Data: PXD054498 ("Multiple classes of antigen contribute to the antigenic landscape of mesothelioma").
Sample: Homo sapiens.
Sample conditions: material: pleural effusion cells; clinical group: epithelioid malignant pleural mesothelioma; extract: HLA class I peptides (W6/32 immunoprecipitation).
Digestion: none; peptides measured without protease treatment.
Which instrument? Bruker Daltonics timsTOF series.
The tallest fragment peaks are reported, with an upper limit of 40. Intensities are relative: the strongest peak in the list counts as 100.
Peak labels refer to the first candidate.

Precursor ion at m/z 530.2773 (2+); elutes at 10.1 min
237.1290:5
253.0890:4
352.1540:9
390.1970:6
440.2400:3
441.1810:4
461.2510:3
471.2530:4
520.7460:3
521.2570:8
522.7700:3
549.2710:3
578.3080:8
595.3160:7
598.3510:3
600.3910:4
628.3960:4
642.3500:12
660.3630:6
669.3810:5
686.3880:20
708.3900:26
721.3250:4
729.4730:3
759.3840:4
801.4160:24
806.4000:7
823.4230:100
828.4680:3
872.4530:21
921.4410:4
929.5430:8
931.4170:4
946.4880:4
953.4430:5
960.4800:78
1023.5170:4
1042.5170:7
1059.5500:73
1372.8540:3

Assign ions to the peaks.
b2 237.1290 | int(HD) 253.0890 | b3 352.1540 | precursor-H2O²⁺ 521.2570 | y4 595.3160 | y5 708.3900 | y6-NH3 806.4000 | y6 823.4230 | y7 960.4800 | precursor 1059.5500

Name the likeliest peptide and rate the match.
VHDLERKY (confidence 0.99)

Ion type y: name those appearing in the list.
y4, y5, y6 and y7.

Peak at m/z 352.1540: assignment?
m/z 352.1540 is identified as b3, representing the first 3 residues (VHD), charge 1+.

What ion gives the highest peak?
m/z 823.4230 corresponds to y6, i.e. the last 6 residues (DLERKY), charge 1+.

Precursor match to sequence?
The calculated m/z equals 530.2827; accordingly, the error equals -10.2 ppm.